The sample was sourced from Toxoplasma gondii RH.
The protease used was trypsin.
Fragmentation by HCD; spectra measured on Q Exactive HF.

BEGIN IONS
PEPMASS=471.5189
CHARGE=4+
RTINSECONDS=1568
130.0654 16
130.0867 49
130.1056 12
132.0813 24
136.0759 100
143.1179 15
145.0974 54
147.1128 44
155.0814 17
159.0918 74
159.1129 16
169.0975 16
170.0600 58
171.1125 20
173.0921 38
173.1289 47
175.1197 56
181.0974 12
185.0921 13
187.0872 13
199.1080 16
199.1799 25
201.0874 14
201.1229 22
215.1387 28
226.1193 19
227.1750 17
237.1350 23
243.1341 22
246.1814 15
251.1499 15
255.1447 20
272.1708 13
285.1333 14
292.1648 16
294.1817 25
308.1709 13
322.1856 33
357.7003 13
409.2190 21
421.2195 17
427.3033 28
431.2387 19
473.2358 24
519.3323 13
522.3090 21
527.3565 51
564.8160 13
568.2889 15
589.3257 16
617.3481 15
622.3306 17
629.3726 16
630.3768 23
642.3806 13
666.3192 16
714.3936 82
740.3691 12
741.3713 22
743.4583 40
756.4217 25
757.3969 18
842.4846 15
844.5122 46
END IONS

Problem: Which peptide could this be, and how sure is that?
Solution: TAVHLLATAYKPSVHFK [99%]

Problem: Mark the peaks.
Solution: 130.0867 (y1-NH3), 136.0759 (immonium Y), 145.0974 (a2), 147.1128 (y1), 155.0814 (b2-H2O), 173.0921 (b2), 294.1817 (y2), 308.1709 (int(AVH)), 357.7003 (y6++), 409.2190 (b4), 421.2195 (int(PSVH)), 431.2387 (y3), 522.3090 (b5), 568.2889 (int(PSVHF)), 589.3257 (y10++), 714.3936 (y6), 842.4846 (y7)

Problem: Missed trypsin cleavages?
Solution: None were missed.